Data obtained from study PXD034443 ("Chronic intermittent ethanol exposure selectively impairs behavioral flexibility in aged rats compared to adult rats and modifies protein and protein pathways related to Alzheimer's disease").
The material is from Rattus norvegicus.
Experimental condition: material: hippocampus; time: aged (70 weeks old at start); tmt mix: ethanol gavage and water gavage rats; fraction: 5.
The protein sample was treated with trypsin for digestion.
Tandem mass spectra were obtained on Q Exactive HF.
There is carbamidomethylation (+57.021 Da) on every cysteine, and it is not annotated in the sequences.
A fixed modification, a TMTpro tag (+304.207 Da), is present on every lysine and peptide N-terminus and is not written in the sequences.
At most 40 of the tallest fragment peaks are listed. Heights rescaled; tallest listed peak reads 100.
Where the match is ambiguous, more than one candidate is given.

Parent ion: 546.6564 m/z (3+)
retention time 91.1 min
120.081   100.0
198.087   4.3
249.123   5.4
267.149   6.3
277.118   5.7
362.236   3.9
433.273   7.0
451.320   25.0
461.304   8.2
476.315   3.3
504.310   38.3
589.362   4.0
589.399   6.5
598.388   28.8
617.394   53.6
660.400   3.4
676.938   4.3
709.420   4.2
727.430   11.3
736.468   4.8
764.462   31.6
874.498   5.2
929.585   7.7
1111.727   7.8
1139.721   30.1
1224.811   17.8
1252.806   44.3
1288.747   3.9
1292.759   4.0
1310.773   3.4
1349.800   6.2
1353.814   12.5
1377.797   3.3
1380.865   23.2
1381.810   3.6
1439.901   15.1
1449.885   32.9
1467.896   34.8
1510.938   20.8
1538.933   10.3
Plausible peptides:
* GAAIFFEFK (confidence 99%)
Modified residues: only the fixed ones
Molecular formula: C68[13C]14H122N12[15N]4O18
Error: -0.0 ppm
Share of listed intensity explained: 52%
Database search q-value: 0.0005
Observed mass: 1636.947 Da
Order not shown by the fragments: none
Marked peaks: F immonium at 120.081; FE-CO internal at 249.123; FE internal at 277.118; b_1 at 362.236; b_2 at 433.273; y_1 at 451.320; a_3 at 476.315; b_3 at 504.310; a_4 at 589.399; y_2 at 598.388; b_4 at 617.394; y_3-H2O at 709.420; y_3 at 727.430; a_5 at 736.468; b_5 at 764.462; y_4 at 874.498